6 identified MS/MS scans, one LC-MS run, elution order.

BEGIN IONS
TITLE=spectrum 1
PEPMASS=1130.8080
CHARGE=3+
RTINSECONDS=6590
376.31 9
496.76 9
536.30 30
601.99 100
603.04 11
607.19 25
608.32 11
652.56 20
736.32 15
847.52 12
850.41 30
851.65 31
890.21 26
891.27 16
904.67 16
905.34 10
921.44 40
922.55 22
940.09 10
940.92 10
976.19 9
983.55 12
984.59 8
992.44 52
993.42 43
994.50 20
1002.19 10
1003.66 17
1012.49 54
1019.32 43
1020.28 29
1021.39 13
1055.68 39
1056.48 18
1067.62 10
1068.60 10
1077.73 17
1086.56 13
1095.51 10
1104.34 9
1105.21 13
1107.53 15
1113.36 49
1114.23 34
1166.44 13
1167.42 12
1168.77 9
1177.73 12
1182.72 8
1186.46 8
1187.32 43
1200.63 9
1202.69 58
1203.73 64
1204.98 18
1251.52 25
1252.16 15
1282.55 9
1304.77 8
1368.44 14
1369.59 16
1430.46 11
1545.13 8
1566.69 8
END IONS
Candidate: [Acetyl]-MEDDDNQEFDSGSADSSNTTPIAANEAC[Carbamidomethyl]K[TMT6plex]
Confidence: very high
Modifications: acetylation on the N-terminus, carbamidomethylation on C28 and a TMT 6/10/11-plex tag on K29
Share of listed intensity explained: 54%
Protein: Eukaryotic translation initiation factor 5A (PAPYR_5314, A0ABQ8UHU4)
Order not shown by the fragments: M1-E2, D3-Q7, D15-T19, P21-I22
Fragment annotation:
376.31	y1
536.30	y2
607.19	y3
736.32	y4
850.41	y5
921.44	y6
992.44	y7
496.76	y7++
1202.69	y9
601.99	y9++
652.56	y10++
904.67	y15++
940.09	y16++
983.55	y17++
1055.68	y19++
1113.36	y20++
1186.46	y21++
1251.52	y22++
1545.13	y27++
890.21	b7
1019.32	b8
1166.44	b9
1368.44	b11
608.32	y3 isotope
891.27	b7 isotope
922.55	y6 isotope
1020.28	b8 isotope
1167.42	b9 isotope

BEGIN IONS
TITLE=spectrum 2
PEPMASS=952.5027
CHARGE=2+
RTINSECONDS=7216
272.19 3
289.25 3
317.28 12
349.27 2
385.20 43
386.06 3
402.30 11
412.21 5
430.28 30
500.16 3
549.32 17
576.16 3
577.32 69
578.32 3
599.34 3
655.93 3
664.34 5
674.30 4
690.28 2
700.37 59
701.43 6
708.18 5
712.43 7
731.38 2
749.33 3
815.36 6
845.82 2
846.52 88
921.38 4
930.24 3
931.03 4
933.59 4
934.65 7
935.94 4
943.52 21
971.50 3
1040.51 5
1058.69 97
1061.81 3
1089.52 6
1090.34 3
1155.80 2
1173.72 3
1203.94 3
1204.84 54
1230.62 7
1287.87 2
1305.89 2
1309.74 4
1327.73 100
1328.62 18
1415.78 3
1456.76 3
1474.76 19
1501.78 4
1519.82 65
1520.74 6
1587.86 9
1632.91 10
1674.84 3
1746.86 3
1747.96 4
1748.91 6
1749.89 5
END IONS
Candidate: [TMT6plex]-SLFPGDSGVDTVDLPR
Confidence: very high
Modifications: a TMT 6/10/11-plex tag on the N-terminus
Share of listed intensity explained: 90%
Protein: RRM domain-containing protein (PAPYR_634, A0ABQ8UU42)
Order not shown by the fragments: G8-V9, V12-D13, P15-R16
Fragment annotation:
272.19	y2
385.20	y3
599.34	y5
700.37	y6
815.36	y7
971.50	y9
1058.69	y10
1173.72	y11
1230.62	y12
1327.73	y13
664.34	y13++
1474.76	y14
1587.86	y15
317.28	b1
430.28	b2
577.32	b3
731.38	b5
846.52	b6
933.59	b7
1089.52	b9
1204.84	b10
1519.82	b13
1632.91	b14
1040.51	y10-H2O
1309.74	y13-H2O
1456.76	y14-H2O
412.21	b2-H2O
1501.78	b13-H2O
289.25	a1
402.30	a2
549.32	a3
943.52	p-H2O++
386.06	y3 isotope
578.32	b3 isotope
701.43	y6 isotope
1090.34	b9 isotope
1328.62	y13 isotope
1520.74	b13 isotope

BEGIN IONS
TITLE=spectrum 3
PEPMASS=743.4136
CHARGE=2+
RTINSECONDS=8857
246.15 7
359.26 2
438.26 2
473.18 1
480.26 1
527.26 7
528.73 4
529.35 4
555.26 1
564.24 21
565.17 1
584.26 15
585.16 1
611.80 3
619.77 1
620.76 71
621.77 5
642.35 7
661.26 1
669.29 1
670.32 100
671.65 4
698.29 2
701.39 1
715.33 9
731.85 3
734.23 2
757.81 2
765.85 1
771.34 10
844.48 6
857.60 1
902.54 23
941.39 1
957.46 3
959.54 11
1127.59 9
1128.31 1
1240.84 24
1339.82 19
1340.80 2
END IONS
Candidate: [TMT6plex]-DAILEMGPALVQ
Confidence: very high
Modifications: a TMT 6/10/11-plex tag on the N-terminus
Share of listed intensity explained: 40%
Protein: Highly reducing polyketide synthase sdnO (PAPYR_8743, A0ABQ8UFG9)
Order not shown by the fragments: D1-I3, P8-A9
Fragment annotation:
246.15	y2
359.26	y3
527.26	y5
584.26	y6
715.33	y7
844.48	y8
957.46	y9
529.35	b3
642.35	b4
771.34	b5
902.54	b6
959.54	b7
1127.59	b9
1240.84	b10
1339.82	b11
585.16	y6 isotope
1340.80	b11 isotope

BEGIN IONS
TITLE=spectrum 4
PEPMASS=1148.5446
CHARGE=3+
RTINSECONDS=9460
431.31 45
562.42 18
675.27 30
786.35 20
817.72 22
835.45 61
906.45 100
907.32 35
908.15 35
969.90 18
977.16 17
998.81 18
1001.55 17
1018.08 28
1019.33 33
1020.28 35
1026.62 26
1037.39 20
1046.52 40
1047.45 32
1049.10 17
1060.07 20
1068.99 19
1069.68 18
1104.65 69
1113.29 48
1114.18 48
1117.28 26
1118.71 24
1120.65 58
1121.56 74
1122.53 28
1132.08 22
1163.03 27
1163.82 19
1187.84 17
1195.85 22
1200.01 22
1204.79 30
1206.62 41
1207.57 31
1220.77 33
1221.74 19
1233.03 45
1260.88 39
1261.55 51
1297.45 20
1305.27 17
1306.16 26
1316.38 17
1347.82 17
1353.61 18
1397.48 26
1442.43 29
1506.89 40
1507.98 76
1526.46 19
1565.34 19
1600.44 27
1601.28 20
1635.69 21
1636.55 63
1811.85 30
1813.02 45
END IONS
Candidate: [TMT6plex]-WQNQM[Oxidation]LC[Carbamidomethyl]FNDDIQGTGAVTLAC[Carbamidomethyl]LMNAAR
Confidence: high
Modifications: a TMT 6/10/11-plex tag on the N-terminus, oxidation on M5, carbamidomethylation on C7 and carbamidomethylation on C22
Share of listed intensity explained: 35%
Protein: Malic enzyme (PAPYR_8487, A0ABQ8UD51)
Order not shown by the fragments: W1-Q4, M5-L6, N9-I12, Q13-G14, G16-A17, T19-L20, N25-A27
Fragment annotation:
431.31	y4
562.42	y5
675.27	y6
835.45	y7
906.45	y8
1120.65	y10
1347.82	y13
817.72	y16++
1200.01	y22++
786.35	b4
1206.62	b7
1353.61	b8
998.81	b14++
1049.10	b15++
1113.29	b17++
1163.03	b18++
1305.27	b21++
1635.69	b27++
1001.55	y9-H2O
1260.88	b20-H2O++
907.32	y8 isotope
1207.57	b7 isotope

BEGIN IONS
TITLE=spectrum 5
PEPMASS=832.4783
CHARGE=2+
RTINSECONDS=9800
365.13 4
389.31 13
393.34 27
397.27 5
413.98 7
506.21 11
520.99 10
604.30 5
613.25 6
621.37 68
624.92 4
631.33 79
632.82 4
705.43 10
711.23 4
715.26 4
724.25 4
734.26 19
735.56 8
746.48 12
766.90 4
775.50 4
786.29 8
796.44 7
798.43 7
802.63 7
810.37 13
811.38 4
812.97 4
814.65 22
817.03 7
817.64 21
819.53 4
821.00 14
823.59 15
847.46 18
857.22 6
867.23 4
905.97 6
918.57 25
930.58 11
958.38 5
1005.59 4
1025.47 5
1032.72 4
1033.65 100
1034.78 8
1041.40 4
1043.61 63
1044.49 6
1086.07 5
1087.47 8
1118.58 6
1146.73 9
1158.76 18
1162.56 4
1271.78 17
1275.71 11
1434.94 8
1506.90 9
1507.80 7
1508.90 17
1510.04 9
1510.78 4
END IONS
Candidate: [TMT6plex]-YLDLLADIETLR
Confidence: very high
Modifications: a TMT 6/10/11-plex tag on the N-terminus
Share of listed intensity explained: 62%
Protein: Intraflagellar transport protein 122 homolog (PAPYR_6413, A0ABQ8UJX9)
Order not shown by the fragments: T10-R12
Fragment annotation:
389.31	y3
631.33	y5
746.48	y6
817.64	y7
930.58	y8
1043.61	y9
1158.76	y10
1271.78	y11
393.34	b1
621.37	b3
847.46	b5
918.57	b6
1033.65	b7
1146.73	b8
1275.71	b9
819.53	a5
1005.59	a7
823.59	p-H2O++
1034.78	b7 isotope
1044.49	y9 isotope

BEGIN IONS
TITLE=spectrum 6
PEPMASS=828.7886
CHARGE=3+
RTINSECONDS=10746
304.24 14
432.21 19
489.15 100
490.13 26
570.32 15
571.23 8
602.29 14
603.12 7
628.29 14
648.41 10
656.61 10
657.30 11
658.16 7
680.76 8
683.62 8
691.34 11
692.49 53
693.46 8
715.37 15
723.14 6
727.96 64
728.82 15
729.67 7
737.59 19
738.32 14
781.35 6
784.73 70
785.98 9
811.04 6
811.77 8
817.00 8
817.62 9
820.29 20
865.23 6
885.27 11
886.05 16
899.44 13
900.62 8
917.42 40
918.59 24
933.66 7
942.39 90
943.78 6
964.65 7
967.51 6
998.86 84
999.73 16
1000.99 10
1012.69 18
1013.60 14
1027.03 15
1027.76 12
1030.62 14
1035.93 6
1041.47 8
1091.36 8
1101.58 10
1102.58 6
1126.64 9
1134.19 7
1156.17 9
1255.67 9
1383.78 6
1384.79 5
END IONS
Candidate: [TMT6plex]-QLVSEIINEGAALSDLLGQER
Confidence: very high
Modifications: a TMT 6/10/11-plex tag on the N-terminus
Share of listed intensity explained: 68%
Protein: Clusterin-associated protein 1 (PAPYR_6152, A0ABQ8UN78)
Order not shown by the fragments: Q1-V3, S4-I7, G10-A11, S14-D15, E20-R21
Fragment annotation:
304.24	y2
432.21	y3
489.15	y4
602.29	y5
715.37	y6
917.42	y8
1030.62	y9
1101.58	y10
570.32	b3
1012.69	b7
1126.64	b8
1255.67	b9
1383.78	b11
692.49	b11++
727.96	b12++
784.73	b13++
942.39	b16++
998.86	b17++
1027.03	b18++
1091.36	b19++
657.30	b4 or b10++
899.44	b6 or y8-H2O
490.13	y4 isotope
918.59	y8 isotope
1013.60	b7 isotope
1102.58	y10 isotope
1384.79	b11 isotope

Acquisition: organism=Paratrimastix pyriformis. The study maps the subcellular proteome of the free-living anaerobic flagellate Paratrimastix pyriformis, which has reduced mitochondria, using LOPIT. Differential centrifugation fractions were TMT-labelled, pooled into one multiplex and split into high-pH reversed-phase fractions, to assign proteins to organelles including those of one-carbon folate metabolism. The sample: material: cells; tmt channels: differential centrifugation subcellular fractions (LOPIT). Proteins were digested with trypsin. Precursors were fragmented using CID; instrument: Orbitrap Fusion. Fragment tolerance: 0.5 m/z.